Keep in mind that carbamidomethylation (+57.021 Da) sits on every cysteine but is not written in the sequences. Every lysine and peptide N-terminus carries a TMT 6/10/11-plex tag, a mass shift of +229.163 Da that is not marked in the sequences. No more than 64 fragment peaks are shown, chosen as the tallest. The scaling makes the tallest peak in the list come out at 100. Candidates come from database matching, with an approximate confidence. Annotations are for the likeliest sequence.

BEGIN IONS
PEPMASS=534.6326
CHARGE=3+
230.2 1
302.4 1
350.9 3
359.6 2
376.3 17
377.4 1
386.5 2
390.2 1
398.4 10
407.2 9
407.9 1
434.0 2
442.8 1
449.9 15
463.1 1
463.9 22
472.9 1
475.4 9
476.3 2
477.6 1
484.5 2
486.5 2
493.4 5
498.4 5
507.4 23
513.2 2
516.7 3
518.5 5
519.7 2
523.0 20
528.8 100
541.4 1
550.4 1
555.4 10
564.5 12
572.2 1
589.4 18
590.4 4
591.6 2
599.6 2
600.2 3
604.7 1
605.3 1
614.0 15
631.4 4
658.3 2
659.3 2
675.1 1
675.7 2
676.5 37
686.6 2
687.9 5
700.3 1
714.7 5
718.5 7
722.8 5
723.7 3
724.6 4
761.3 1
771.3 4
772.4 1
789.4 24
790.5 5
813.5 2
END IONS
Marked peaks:
376.3 → y1 +K
475.4 → y2 +V
589.4 → y3 +N
676.5 → y4 +S
407.2 → y5^2 +H
631.4 → b3 +CQI
718.5 → b4 +S
789.4 → b5 +A
463.9 → b6^2 +H
507.4 → b7^2 +S
564.5 → b8^2 +N
614.0 → b9^2 +V
398.4 → y5-H2O^2
555.4 → b8-H2O^2
528.8 → parent-H2O^3
377.4 → y1+i
476.3 → y2+i
590.4 → y3+i
790.5 → b5+i
Rank 1: CQISAHSNVK (prob. 99%)
Molecular formula: C62[13C]8H118N18[15N]2O20S; Precursor error: -0.1 ppm; Intensity explained: 72%; Bonds covered: 7 of 9; Protein's organism: Saccharomyces cerevisiae; Order not fixed by the main ion series: C1-I3

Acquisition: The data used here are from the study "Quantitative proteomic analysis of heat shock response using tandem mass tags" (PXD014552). The sample was taken from Saccharomyces cerevisiae. Reduction (TCEP), alkylation (iodoacetamide), chloroform-methanol cleanup, trypsin digestion, Sep-Pak desalting, TMT 2-plex labelling, basic-pH C18 fractionation into super-fractions, nano-LC C18 on Orbitrap Fusion/Lumos with CID MS2 ion trap and SPS-HCD MS3 (multinotch). Sample details: run type: fraction series; method: TMT 2-plex, multinotch SPS-MS3, Orbitrap Fusion; fraction: fraction 18. Fragment tolerance: 0.5 m/z.